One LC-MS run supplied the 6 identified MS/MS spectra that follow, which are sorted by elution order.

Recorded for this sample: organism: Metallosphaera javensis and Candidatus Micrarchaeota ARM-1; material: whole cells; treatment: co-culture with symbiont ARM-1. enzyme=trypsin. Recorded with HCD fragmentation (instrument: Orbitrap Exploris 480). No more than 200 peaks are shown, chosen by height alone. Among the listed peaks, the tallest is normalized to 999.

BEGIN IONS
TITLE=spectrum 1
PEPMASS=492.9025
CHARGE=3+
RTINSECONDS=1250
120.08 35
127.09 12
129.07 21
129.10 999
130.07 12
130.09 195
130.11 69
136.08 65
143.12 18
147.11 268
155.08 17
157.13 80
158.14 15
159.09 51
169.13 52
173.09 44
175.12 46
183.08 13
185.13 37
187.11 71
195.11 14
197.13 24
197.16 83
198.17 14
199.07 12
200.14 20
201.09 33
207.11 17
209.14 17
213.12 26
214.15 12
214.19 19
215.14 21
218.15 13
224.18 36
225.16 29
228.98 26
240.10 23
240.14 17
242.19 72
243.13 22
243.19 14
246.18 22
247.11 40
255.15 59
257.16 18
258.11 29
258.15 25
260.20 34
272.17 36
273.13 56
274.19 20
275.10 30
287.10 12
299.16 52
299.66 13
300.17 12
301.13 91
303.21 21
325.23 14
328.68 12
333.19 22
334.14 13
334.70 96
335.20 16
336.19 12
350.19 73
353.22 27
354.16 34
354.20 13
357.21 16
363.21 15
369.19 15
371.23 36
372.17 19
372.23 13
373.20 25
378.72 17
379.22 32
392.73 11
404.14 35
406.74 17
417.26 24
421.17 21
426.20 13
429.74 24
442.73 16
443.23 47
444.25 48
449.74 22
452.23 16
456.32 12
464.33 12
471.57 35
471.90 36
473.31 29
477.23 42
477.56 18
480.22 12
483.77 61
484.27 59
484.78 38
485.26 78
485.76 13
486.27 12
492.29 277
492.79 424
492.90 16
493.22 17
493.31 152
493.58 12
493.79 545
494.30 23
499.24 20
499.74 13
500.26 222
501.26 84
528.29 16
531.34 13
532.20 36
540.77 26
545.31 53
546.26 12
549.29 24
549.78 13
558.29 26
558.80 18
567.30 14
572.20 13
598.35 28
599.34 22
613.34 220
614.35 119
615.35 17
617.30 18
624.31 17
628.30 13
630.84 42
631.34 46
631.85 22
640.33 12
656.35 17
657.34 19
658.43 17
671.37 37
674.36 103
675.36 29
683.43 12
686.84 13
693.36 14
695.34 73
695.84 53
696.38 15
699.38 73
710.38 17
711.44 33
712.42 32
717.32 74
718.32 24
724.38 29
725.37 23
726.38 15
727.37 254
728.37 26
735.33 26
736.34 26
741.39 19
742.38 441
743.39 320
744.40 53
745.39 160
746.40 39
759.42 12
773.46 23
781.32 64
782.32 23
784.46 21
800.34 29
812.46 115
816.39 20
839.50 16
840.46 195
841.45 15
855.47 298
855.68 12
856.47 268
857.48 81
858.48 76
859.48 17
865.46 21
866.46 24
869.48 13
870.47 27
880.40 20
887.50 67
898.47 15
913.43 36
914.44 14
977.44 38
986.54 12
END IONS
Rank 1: HYAKPVGEDM[Oxidation]WK
Conf.: very strong, 99%
Other possibilities: none close
Theoretical neutral mass: 1475.6867 Da
Precursor neutral mass: 1475.686 Da
Order not shown by the fragments: H1-Y2, G7-D9
Explained peaks: y1-H2O at 129.10, y1 at 147.11, b4 at 500.26, y1-NH3 at 130.09, b2 at 301.13, b4 13C at 501.26, y6-CH4SO at 717.32, y1-H2O 13C at 130.11, immonium Y at 136.08, y6 at 781.32, a2 at 273.13, b5^2+ at 299.16, immonium W at 159.09, y8 at 977.44, parent-CH4SO^3+ 13C at 471.90, parent-CH4SO^3+ at 471.57, b3-H2O at 354.16, y6-CH4SO 13C at 718.32, y6 13C at 782.32, y2 at 333.19, b9^2+ at 499.24, y7 at 880.40, y7-CH4SO at 816.39, b3 at 372.17, y9^3+ at 369.19, b6 at 696.38, b5^2+ 13C at 299.66, b9^2+ 13C at 499.74, y3 at 480.22

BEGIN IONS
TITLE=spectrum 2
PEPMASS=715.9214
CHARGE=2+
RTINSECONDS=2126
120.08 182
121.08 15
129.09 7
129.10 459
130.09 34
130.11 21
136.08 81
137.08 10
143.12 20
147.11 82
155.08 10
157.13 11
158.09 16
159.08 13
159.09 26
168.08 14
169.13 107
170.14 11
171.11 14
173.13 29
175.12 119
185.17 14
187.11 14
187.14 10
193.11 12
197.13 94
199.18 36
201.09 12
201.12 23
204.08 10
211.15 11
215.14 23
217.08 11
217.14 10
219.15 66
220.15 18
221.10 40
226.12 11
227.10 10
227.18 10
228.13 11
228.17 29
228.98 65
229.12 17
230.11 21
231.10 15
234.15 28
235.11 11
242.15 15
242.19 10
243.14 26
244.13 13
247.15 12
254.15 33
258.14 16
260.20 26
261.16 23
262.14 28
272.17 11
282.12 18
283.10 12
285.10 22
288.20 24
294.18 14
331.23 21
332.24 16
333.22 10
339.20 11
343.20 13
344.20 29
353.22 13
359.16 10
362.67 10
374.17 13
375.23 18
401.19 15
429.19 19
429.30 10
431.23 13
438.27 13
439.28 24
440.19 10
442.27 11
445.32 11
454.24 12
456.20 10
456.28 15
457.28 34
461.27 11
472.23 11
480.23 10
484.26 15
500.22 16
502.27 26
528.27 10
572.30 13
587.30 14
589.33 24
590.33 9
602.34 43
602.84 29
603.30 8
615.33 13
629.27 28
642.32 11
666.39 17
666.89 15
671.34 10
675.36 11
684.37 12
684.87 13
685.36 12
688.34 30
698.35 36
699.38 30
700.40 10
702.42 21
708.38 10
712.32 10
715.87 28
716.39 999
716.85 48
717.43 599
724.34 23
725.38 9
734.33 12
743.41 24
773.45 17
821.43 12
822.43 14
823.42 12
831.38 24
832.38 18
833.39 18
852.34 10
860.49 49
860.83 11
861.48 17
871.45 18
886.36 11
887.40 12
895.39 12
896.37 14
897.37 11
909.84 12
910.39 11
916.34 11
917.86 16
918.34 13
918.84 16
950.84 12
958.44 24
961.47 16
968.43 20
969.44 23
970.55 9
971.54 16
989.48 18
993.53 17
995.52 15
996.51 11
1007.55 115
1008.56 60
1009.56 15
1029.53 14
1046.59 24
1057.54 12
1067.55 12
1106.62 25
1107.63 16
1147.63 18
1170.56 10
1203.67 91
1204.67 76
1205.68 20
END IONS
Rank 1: VKPVFSAIQQVSK
Conf.: very strong, 99%
Other possibilities: none close
Theoretical neutral mass: 1429.8293 Da
Precursor neutral mass: 1429.828 Da
Order not shown by the fragments: none
Explained peaks: y1-H2O at 129.10, immonium F at 120.08, y9 at 1007.55, y11 at 1203.67, y1 at 147.11, y11 13C at 1204.67, y9 13C at 1008.56, y8 at 860.49, y11^2+ at 602.34, y1-NH3 at 130.09, internal PVF at 344.20, y11^2+ 13C at 602.84, b2 at 228.17, y2 at 234.15, internal PVFSA at 502.27, y10 at 1106.62, y5 at 589.33, y6 at 702.42, y1-H2O 13C at 130.11, y11 13C2 at 1205.68, y7 at 773.45, y12^2+ at 666.39, y10 13C at 1107.63, y12^2+ 13C at 666.89, y9 13C2 at 1009.56, immonium F 13C at 121.08, y6-NH3^2+ at 343.20, y5-NH3 at 572.30, b2-NH3 at 211.15, y4 at 461.27, y3 at 333.22, y5 13C at 590.33

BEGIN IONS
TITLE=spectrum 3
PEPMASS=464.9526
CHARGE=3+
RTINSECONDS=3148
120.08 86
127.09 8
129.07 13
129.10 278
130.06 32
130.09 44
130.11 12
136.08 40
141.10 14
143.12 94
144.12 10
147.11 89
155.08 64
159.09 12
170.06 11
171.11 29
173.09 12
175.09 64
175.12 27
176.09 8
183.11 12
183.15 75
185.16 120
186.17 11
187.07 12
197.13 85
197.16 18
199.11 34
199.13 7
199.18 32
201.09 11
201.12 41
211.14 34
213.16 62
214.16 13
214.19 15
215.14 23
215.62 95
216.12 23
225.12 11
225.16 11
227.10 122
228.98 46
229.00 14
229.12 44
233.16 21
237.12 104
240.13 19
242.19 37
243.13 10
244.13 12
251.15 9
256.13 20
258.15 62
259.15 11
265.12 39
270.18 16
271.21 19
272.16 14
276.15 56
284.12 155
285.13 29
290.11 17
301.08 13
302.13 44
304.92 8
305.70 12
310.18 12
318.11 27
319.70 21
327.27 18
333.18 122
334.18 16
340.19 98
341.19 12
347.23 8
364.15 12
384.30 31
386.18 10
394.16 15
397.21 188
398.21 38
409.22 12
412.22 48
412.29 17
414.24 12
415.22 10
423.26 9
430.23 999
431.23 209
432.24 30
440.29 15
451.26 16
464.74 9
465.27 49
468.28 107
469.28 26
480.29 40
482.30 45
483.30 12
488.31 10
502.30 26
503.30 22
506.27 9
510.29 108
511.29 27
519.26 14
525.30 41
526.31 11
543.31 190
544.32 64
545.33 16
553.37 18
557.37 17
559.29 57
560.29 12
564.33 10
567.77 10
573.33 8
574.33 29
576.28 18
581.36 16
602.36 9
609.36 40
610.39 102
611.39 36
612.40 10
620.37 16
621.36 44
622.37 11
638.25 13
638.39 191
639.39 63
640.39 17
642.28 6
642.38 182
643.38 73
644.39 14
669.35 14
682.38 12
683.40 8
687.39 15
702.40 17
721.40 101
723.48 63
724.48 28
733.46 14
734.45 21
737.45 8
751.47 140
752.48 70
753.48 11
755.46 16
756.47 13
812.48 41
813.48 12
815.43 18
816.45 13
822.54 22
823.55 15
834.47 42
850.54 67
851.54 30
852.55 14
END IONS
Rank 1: KIPELGIVIPGEK
Conf.: very strong, 99%
Other possibilities: none close
Theoretical neutral mass: 1391.8388 Da
Precursor neutral mass: 1391.836 Da
Order not shown by the fragments: K1-I2, P3-E4
Explained peaks: y4 at 430.23, y1-H2O at 129.10, y4 13C at 431.23, b6 at 638.39, y5 at 543.31, internal PELG at 397.21, y6 at 642.38, internal PGE at 284.12, b7 at 751.47, y3 at 333.18, internal PE at 227.10, internal IV-CO at 185.16, internal PELGI at 510.29, b4 at 468.28, a6 at 610.39, internal IPE at 340.19, y4^2+ at 215.62, internal LG-CO at 143.12, y1 at 147.11, internal IP-CO at 183.15, y6 13C at 643.38, b7 13C at 752.48, b8 at 850.54, y5 13C at 544.32, internal PG at 155.08, b6 13C at 639.39, a7 at 723.48, internal IV at 213.16, y2-H2O at 258.15, y2 at 276.15, y4-H2O at 412.22, y1-NH3 at 130.09, b6-NH3 at 621.36, y5-H2O at 525.30, internal PELGIV at 609.36, internal PELG 13C at 398.21, b2 at 242.19, a6 13C at 611.39, internal PE-CO at 199.11, internal IP at 211.14, b8 13C at 851.54, y4 13C2 at 432.24, internal LG at 171.11, internal PGE 13C at 285.13, a7 13C at 724.48, internal PELGI 13C at 511.29, b4 13C at 469.28, internal EL-CO at 215.14, y4^2+ 13C at 216.12, a8 at 822.54, b6^2+ at 319.70, a5 at 553.37, b6 13C2 at 640.39, b5 at 581.36, y3 13C at 334.18, internal GIV at 270.18, b4-NH3 at 451.26, a4 at 440.29, a8 13C at 823.55, a2 at 214.19, b7-H2O at 733.46, y5^2+ at 272.16, b8 13C2 at 852.55, y6 13C2 at 644.39, internal IV 13C at 214.16, internal IPE 13C at 341.19, y1-H2O 13C at 130.11, internal GE at 187.07, y2-H2O 13C at 259.15, y5-H2O 13C at 526.31, internal IV-CO 13C at 186.17, b6-NH3 13C at 622.37, b2-NH3 at 225.16, b7 13C2 at 753.48, internal EL-H2O at 225.12, internal EL at 243.13, internal LG-CO 13C at 144.12, a6 13C2 at 612.40, y7-H2O at 737.45, internal PG-CO at 127.09

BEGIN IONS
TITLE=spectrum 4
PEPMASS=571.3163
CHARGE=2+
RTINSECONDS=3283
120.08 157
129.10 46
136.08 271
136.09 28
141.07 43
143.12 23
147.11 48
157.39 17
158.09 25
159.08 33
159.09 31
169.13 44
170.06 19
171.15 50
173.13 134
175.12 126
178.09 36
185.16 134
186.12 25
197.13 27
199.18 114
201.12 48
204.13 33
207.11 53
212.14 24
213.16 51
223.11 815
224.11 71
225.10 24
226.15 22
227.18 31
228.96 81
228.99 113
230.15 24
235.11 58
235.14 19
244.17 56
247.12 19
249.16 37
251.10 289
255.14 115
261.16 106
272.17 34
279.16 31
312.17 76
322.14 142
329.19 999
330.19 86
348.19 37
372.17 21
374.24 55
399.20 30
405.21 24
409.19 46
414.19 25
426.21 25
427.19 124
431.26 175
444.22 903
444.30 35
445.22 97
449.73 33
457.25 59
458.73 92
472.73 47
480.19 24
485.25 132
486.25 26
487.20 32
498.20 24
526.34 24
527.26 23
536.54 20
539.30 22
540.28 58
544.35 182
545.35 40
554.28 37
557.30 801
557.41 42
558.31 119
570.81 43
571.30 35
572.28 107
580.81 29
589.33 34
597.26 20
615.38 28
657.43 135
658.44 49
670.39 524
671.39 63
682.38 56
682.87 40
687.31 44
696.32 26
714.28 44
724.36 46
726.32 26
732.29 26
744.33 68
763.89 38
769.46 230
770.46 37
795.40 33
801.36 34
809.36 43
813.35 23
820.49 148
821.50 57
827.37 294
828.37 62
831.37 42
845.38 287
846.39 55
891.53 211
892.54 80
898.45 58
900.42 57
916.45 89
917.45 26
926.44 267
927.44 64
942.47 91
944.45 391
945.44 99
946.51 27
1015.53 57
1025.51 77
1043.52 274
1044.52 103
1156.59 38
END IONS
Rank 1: SYAYILGLGGK
Conf.: very strong, 99%
Other possibilities: none close
Theoretical neutral mass: 1140.6179 Da
Precursor neutral mass: 1140.618 Da
Order not shown by the fragments: S1-Y2
Explained peaks: a2 at 223.11, b2 at 251.10, immonium Y at 136.08, y9 at 891.53, y6 at 544.35, y5 at 431.26, y8 at 820.49, b3 at 322.14, y7 at 657.43, y3 at 261.16, y9 13C at 892.54, a2 13C at 224.11, y4 at 374.24, y1 at 147.11, y1-H2O at 129.10, y6 13C at 545.35, internal AYI at 348.19, y2 at 204.13, y2-H2O at 186.12

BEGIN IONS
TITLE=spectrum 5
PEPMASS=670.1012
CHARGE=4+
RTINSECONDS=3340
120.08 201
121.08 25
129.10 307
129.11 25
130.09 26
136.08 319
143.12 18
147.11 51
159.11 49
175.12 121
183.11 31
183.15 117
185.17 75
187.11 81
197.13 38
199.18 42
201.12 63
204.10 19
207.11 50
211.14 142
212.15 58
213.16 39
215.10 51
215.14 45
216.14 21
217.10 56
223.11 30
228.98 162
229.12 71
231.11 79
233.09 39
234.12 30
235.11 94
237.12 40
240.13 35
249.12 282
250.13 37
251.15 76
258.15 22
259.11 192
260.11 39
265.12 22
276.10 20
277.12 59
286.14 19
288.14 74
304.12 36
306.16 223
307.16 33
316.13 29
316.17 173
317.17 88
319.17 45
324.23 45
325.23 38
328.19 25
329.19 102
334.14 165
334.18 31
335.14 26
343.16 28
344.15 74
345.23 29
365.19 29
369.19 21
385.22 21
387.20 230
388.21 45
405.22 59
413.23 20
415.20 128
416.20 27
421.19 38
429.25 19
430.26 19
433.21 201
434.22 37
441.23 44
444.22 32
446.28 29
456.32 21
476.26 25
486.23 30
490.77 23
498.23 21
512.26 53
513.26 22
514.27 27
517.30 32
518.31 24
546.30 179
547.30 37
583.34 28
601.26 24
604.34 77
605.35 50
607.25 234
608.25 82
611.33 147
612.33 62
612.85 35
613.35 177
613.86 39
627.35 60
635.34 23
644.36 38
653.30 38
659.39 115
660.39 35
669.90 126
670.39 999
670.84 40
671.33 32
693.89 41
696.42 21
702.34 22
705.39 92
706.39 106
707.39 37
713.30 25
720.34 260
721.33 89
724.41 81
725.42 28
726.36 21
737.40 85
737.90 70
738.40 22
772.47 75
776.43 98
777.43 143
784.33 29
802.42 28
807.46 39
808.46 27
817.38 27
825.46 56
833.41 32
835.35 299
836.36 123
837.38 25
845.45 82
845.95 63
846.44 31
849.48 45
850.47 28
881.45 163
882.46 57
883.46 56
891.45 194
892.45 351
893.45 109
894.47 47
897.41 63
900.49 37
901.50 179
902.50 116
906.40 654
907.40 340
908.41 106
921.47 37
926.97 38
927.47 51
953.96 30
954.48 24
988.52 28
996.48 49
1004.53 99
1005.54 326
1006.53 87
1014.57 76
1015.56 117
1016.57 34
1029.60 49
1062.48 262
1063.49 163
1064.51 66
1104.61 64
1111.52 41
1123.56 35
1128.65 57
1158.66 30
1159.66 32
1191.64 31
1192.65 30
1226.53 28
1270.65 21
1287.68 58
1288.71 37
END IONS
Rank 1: LHNFVLTYSESVEEKEILINGSR
Conf.: very strong, 99%
Other possibilities: none close
Theoretical neutral mass: 2676.3759 Da
Precursor neutral mass: 2676.376 Da
Order not shown by the fragments: L1-H2, S9-E10, G21-S22
Explained peaks: immonium Y at 136.08, immonium F at 120.08, y4 at 433.21, y8 at 901.50, y5 at 546.30, b5 at 611.33, y4-H2O at 415.20, y1 at 175.12, y8 13C at 902.50, y6 at 659.39, b6-H2O at 706.39, y13^2+ at 737.40, y15^2+ at 845.45, b6 at 724.41, b2 at 251.15, y7 at 772.47, y13^2+ 13C at 737.90, y15^2+ 13C at 845.95, b5 13C at 612.33, y11 at 1287.68, b7 at 825.46, b4 at 512.26, y16^2+ 13C at 927.47, y9 at 1029.60, y3 at 319.17, y12^2+ at 693.89, b7-H2O at 807.46, y16^2+ at 926.97, y11^2+ at 644.36, y4 13C at 434.22, y5 13C at 547.30, b6-H2O 13C at 707.39, y6 13C at 660.39, y10 13C at 1159.66, y15^2+ 13C2 at 846.44, y10 at 1158.66, b3 at 365.19, a5 at 583.34, b8 at 988.52, b6 13C at 725.42, b7-H2O 13C at 808.46, y4-H2O 13C at 416.20, immonium F 13C at 121.08, immonium R at 129.11, y11-H2O^2+ at 635.34, y13^2+ 13C2 at 738.40, b4 13C at 513.26, y11-NH3 at 1270.65, a6 at 696.42, b7^2+ at 413.23

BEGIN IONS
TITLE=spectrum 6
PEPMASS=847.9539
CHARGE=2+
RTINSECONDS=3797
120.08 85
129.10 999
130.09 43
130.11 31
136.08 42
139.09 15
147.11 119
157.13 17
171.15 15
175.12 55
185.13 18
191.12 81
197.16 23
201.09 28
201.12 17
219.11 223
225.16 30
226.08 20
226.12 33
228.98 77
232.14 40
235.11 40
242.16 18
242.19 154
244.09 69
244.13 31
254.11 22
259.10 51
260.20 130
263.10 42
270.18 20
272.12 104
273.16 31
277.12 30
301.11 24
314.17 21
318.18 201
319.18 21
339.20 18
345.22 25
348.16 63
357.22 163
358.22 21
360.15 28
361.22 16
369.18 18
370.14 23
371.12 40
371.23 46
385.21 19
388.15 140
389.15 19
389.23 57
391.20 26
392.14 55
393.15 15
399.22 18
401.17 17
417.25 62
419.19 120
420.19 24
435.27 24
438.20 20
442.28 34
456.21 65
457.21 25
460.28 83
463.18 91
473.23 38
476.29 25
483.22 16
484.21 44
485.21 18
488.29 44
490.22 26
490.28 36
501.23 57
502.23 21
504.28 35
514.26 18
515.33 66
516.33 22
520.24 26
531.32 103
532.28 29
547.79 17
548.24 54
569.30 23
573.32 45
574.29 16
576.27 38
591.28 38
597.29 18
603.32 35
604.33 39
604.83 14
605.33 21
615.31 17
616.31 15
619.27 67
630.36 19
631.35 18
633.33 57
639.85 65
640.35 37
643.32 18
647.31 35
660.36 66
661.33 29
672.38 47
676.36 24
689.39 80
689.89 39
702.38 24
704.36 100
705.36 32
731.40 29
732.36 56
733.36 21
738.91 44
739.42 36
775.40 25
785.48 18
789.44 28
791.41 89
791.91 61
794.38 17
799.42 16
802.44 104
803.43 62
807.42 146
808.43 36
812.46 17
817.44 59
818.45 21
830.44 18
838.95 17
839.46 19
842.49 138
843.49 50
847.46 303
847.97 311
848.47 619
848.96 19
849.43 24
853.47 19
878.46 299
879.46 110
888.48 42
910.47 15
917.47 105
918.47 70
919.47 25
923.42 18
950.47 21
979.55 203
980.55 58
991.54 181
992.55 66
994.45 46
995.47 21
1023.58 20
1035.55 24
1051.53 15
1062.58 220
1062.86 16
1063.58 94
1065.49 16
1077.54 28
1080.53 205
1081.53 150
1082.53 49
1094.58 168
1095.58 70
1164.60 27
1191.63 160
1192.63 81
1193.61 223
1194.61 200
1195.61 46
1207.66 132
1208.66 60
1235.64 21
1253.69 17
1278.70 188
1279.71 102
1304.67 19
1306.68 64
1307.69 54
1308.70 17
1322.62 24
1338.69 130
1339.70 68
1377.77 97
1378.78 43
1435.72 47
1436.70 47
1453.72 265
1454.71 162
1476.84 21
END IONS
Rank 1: LKDFEAIAFEAAELK
Conf.: very strong, 99%
Other possibilities: none close
Theoretical neutral mass: 1693.8927 Da
Precursor neutral mass: 1693.893 Da
Order not shown by the fragments: none
Explained peaks: y1-H2O at 129.10, y8 at 878.46, y13 at 1453.72, y10 at 1062.58, y9 at 991.54, b3 at 357.22, y13 13C at 1454.71, y11 at 1191.63, b2 at 242.19, y7 at 807.42, y2 at 260.20, y12 at 1338.69, internal AFEA at 419.19, y1 at 147.11, y8 13C at 879.46, internal EAA at 272.12, y5 at 531.32, b6 at 704.36, y10 13C at 1063.58, internal DFEA at 463.18, y14^2+ at 791.41, immonium F at 120.08, y4 at 460.28, y11 13C at 1192.63, y12 13C at 1339.70, y6 at 660.36, y9 13C at 992.55, b12 at 1306.68, internal FEA at 348.16, y14^2+ 13C at 791.91, b7 at 817.44, b5 at 633.33, internal DFE at 392.14, b12 13C at 1307.69, b13 at 1435.72, y3-H2O at 371.23, y1-NH3 at 130.09, b8 at 888.48, y7 13C at 808.43, b4 at 504.28, b6 13C at 705.36, y1-H2O 13C at 130.11, b2-NH3 at 225.16, y12-NH3^2+ at 661.33, b10 at 1164.60, internal KDFE at 520.24, internal KDF at 391.20, a4 at 476.29, b9 at 1035.55, a6 at 676.36, internal EAA-H2O at 254.11, a5 at 605.33, b7 13C at 818.45, internal EAI at 314.17, b3 13C at 358.22, internal EAIA at 385.21, b3-H2O at 339.20, b12 13C2 at 1308.70, parent-H2O^2+ at 838.95, b5-H2O at 615.31, b10-NH3^2+ at 574.29, internal DFE 13C at 393.15